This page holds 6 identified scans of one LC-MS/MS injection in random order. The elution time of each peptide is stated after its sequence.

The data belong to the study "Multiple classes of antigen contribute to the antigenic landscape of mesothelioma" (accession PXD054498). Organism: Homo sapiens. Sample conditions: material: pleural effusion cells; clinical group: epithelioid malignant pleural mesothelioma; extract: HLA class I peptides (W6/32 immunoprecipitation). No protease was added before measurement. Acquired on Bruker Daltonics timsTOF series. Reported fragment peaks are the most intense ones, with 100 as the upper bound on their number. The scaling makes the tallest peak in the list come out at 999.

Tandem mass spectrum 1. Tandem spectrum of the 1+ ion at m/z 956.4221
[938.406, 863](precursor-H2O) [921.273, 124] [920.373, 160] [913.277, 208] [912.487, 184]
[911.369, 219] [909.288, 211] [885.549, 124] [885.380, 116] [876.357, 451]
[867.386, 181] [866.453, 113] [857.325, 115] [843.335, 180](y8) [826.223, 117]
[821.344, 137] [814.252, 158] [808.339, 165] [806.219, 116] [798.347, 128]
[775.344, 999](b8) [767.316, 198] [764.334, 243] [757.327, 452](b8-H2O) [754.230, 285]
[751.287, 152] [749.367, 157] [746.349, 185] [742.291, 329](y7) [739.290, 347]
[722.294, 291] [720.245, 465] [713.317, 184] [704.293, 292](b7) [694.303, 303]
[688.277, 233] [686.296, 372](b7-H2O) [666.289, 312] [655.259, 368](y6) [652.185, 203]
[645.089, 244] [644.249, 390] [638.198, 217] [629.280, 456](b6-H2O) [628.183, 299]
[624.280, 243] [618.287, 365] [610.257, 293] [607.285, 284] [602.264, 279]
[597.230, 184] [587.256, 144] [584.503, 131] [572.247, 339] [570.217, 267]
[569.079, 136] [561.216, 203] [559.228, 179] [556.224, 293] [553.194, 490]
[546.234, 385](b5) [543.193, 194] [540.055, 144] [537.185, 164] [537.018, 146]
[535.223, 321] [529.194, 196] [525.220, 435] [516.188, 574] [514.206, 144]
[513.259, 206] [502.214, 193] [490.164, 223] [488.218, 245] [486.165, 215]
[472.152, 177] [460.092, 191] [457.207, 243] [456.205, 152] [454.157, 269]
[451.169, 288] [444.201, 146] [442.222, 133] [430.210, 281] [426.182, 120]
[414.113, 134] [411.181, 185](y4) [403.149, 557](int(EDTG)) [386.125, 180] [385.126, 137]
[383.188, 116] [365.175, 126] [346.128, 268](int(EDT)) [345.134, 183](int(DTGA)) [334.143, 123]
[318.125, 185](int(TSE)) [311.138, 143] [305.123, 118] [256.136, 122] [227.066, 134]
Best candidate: LTSEDTGAY, confident
Retention time: 11.2 min

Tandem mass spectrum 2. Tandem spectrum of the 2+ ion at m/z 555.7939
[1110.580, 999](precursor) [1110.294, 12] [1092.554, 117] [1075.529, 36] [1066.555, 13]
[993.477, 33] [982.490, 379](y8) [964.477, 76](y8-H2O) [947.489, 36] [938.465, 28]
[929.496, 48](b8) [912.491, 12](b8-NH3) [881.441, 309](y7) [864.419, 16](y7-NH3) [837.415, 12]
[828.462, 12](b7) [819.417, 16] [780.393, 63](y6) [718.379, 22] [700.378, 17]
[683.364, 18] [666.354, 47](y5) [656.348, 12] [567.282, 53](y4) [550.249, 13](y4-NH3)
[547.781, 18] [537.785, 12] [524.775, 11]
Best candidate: KTTNVRQTY, confident
Retention time: 5.4 min

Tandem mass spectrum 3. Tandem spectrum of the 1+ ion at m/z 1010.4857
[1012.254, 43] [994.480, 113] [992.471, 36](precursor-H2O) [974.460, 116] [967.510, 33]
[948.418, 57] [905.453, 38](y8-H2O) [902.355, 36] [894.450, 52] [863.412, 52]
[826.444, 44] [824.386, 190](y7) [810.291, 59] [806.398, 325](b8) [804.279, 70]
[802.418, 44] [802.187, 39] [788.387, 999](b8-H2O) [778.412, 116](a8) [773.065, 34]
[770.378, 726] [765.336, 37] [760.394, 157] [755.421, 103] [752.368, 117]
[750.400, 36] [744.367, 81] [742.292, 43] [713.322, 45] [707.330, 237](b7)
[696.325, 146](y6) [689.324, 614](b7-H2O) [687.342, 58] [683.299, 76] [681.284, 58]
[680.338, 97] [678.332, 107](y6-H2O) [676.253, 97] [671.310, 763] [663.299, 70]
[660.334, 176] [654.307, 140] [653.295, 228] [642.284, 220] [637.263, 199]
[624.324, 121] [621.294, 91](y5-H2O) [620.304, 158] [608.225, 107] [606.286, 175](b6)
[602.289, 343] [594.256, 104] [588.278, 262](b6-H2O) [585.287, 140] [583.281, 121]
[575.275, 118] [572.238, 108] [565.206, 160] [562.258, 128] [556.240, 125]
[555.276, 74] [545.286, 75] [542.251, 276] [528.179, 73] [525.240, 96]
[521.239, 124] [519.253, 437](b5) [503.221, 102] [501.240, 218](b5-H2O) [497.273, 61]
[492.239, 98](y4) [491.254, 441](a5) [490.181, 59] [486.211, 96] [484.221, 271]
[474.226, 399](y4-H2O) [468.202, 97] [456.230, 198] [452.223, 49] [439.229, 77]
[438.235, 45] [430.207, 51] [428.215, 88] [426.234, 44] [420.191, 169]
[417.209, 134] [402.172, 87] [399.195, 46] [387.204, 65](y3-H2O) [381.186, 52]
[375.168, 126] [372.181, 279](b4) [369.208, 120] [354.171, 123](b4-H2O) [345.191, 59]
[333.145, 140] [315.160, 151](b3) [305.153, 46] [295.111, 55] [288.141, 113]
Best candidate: SVQGFSTVW, confident
Retention time: 42.7 min

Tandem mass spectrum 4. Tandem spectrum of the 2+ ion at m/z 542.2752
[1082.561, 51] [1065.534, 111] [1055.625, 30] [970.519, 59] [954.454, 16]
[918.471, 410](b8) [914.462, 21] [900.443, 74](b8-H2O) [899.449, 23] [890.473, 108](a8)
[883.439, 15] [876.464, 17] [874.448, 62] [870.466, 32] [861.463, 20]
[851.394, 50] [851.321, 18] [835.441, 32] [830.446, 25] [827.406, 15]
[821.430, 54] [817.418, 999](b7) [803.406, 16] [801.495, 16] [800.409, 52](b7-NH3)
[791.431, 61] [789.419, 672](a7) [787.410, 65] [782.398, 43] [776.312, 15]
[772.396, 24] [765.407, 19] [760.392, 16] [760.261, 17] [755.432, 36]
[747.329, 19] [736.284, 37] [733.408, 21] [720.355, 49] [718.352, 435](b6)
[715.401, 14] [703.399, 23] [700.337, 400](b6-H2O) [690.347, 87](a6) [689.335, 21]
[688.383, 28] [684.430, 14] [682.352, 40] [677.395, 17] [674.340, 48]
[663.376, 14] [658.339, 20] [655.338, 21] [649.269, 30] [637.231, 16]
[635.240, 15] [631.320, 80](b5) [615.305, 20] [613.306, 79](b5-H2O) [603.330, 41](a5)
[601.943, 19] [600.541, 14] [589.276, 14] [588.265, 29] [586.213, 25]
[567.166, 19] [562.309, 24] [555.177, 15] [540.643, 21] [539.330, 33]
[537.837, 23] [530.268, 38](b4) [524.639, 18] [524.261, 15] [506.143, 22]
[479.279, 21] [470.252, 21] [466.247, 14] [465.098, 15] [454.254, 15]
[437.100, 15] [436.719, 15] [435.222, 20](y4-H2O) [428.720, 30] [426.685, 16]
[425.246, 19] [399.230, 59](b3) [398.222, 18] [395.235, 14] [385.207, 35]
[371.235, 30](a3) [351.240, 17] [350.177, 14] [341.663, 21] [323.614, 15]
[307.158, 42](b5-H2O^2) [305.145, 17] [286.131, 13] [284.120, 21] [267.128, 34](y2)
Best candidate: REIMTSVTF, confident
Retention time: 31.8 min

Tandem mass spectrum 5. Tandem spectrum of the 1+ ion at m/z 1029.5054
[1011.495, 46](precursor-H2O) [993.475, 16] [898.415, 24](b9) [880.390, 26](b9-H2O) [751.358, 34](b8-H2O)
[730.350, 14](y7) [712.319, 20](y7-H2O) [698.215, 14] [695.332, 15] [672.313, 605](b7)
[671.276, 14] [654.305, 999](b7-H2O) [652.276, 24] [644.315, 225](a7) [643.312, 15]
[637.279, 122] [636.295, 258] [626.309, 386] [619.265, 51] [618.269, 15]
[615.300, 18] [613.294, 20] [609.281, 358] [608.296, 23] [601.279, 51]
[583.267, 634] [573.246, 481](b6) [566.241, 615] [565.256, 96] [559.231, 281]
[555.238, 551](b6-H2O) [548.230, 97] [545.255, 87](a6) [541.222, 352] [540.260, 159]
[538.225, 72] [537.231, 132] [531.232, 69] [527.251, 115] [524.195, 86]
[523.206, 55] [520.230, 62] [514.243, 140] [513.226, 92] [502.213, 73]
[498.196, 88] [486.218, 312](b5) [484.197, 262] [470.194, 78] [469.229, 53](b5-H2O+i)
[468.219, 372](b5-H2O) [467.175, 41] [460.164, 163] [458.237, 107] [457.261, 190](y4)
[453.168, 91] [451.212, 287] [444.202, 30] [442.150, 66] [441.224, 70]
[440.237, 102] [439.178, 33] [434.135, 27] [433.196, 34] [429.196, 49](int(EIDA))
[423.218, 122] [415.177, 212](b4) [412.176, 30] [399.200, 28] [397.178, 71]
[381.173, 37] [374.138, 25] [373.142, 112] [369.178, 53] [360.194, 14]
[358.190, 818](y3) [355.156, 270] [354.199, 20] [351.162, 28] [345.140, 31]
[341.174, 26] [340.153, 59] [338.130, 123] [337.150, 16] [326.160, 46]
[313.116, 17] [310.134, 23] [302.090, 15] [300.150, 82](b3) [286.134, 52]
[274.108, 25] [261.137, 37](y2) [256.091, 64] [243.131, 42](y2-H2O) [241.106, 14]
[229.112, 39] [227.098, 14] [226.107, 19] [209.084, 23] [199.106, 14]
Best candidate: GEIDASVPEL, confident
Retention time: 37.2 min

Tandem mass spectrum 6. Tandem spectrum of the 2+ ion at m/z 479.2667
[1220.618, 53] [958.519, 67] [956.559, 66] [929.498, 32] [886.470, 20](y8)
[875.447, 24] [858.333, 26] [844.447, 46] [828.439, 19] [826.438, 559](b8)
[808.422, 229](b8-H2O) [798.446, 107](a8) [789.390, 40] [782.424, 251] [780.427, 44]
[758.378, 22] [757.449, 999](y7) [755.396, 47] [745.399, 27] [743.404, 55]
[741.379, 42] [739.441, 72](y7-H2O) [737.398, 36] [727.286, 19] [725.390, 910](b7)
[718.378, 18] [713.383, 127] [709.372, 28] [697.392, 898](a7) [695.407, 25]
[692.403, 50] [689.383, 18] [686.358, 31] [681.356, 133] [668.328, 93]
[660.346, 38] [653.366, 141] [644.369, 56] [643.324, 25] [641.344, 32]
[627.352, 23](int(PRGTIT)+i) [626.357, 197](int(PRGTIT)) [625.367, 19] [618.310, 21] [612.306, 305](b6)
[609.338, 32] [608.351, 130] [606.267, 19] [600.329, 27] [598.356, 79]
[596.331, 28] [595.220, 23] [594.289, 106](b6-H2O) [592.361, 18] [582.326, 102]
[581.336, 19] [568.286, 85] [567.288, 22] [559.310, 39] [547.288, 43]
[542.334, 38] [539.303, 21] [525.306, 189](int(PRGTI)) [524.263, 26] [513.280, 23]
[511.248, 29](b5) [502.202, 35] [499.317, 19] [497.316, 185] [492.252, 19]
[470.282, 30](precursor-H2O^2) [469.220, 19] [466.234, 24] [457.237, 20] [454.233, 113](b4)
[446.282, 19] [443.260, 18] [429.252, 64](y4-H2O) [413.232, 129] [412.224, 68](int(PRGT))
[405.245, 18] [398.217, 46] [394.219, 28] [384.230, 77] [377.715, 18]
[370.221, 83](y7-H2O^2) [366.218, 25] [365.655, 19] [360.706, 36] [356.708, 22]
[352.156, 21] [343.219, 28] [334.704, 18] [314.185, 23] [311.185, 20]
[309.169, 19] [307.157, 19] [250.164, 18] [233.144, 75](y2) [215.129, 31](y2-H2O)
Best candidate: AEPRGTITL, confident
Retention time: 21.0 min